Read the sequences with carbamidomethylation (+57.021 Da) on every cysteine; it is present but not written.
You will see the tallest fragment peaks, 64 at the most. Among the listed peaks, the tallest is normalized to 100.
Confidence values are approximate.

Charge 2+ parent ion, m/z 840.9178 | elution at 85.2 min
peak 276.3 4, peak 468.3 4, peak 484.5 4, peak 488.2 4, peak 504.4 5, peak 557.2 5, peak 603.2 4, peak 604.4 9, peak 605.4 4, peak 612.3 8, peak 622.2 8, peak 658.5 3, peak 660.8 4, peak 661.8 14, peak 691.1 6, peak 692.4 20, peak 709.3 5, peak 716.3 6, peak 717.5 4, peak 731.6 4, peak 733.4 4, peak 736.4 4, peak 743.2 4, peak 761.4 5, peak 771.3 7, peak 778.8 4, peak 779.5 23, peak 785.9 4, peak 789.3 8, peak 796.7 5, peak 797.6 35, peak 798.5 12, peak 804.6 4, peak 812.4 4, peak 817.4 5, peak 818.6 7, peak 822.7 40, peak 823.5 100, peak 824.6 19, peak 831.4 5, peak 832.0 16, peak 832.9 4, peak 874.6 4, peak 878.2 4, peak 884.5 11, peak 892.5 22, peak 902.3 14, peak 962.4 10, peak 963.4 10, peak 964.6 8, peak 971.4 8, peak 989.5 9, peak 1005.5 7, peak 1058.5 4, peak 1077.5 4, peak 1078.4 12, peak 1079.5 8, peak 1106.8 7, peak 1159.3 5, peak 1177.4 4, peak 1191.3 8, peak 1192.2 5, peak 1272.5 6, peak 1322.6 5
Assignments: 692.4 (y6), 779.5 (y7), 892.5 (y8), 1005.5 (y9), 1106.8 (y10), 789.3 (b8), 902.3 (b9), 989.5 (b10), 557.2 (b6-H2O), 658.5 (b7-H2O), 771.3 (b8-H2O), 884.5 (b9-H2O), 971.4 (b10-H2O), 1058.5 (b11-H2O), 832.0 (p-H2O++)
Proposed peptide: TDSEAATLISSTIDTR (99%)
Chemical formula: C68H117N19O30 | Calculated monoisotopic mass: 1679.8214 Da | Mass error: -0.2 ppm | Backbone bonds with an ion: 5 of 15 | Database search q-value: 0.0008 | Species: Saccharomyces cerevisiae | Measured neutral mass: 1679.821 Da | Residues whose order the peaks leave open: T1-A6, S11-R16

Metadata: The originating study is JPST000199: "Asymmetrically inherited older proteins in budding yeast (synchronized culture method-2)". organism=Saccharomyces cerevisiae. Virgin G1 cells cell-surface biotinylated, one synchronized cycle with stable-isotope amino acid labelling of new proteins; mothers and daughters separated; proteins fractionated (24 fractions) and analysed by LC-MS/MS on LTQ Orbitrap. Conditions of this sample: run type: fraction series; material: daughter cells; time: one synchronized cell cycle from virgin G1 cells; fraction: 1. The protease used was trypsin. Acquisition instrument: LTQ Orbitrap. MS2 resolution: low (0.5 m/z tolerance).